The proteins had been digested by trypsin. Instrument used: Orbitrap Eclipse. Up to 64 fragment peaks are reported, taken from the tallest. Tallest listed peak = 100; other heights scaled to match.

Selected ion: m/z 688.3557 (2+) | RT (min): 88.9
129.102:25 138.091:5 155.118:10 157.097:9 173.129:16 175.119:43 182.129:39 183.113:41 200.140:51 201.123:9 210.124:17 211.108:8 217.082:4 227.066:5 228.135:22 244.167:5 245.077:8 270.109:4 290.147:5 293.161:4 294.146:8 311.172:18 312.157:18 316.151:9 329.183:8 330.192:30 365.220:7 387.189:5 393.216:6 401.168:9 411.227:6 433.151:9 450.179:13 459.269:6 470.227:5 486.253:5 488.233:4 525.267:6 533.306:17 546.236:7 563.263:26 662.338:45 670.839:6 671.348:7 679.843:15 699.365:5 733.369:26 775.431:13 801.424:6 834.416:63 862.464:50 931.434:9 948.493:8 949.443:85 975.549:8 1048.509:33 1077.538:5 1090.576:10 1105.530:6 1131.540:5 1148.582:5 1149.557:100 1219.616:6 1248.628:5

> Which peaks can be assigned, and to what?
{"y8": 862.464, "y1": 175.119, "a2": 129.102, "y5": 533.306, "prec-NH3++": 679.843, "y7": 775.431, "y10": 1090.576, "b4": 401.168, "int(DIS)": 316.151, "b2": 157.097, "y9": 975.549, "y11": 1219.616, "int(SIEG)": 387.189}

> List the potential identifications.
GVEDISIEGTTVR
Confidence: high, 99%
Probably mixed in: QVTVDTAVLC(+57.02)DR (2+, m/z 688.85): b2 228.135, y2 290.147, b3 329.183, y3 450.179, y4 563.263, y6 733.369, y7 834.416, y8 949.443, y9 1048.509, y10 1149.557, y11 1248.628